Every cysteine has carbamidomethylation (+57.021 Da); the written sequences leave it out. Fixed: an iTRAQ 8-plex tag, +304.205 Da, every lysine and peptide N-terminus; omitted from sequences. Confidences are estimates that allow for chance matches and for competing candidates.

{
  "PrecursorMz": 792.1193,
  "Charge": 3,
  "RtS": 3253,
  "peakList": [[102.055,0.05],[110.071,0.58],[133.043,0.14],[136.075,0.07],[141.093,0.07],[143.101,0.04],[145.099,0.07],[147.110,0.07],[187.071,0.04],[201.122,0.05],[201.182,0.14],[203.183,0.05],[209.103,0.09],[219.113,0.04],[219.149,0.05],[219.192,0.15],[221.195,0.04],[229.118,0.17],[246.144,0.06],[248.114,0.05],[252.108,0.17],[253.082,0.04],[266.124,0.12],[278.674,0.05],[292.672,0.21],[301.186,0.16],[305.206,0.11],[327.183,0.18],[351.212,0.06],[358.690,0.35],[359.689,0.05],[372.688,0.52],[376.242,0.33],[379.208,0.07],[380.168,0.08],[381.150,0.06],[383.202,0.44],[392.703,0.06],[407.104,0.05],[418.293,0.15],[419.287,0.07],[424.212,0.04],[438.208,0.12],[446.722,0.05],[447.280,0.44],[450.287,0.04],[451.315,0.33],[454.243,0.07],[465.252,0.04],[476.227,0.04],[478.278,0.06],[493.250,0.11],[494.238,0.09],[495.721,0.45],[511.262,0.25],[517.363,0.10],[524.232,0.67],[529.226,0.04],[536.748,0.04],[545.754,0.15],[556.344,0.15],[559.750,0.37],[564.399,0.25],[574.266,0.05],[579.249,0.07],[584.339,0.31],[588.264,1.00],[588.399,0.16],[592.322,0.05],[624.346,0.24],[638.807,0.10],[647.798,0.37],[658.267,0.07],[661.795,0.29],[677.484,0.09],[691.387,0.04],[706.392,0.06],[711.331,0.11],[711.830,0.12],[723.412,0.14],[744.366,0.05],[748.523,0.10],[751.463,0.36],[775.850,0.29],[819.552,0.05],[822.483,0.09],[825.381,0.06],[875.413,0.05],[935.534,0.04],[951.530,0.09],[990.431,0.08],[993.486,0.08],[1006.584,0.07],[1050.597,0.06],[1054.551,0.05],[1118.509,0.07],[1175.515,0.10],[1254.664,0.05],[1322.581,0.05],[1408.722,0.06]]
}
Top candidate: LVAYPSASEGEFAALLK 90%
PTMs: only the fixed ones; Formula: C96[13C]14H176N24[15N]2O31; Precursor error: -1.9 ppm; Cleavages seen: 11 of 16; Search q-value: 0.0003; Protein match: C-type lectin 2 (C7M84_018425, A0A3R7LT10); Observed mass: 2373.336 Da
Identified fragments:
- E immonium, 102.055
- Y immonium, 136.075
- b1, 418.293
- y1, 451.315
- b2, 517.363
- y2, 564.399
- b3, 588.399
- y3, 677.484
- y4, 748.523
- b4, 751.463
- y5, 819.552
- b7, 1006.584
- b11, 1408.722

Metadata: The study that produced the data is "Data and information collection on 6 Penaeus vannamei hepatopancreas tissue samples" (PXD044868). Biological source: Penaeus vannamei. Recorded for this sample: material: hepatopancreas; treatment: white spot syndrome virus infection; time: 12 h post infection. The proteins underwent trypsin digestion. MS/MS acquired on Q Exactive HF.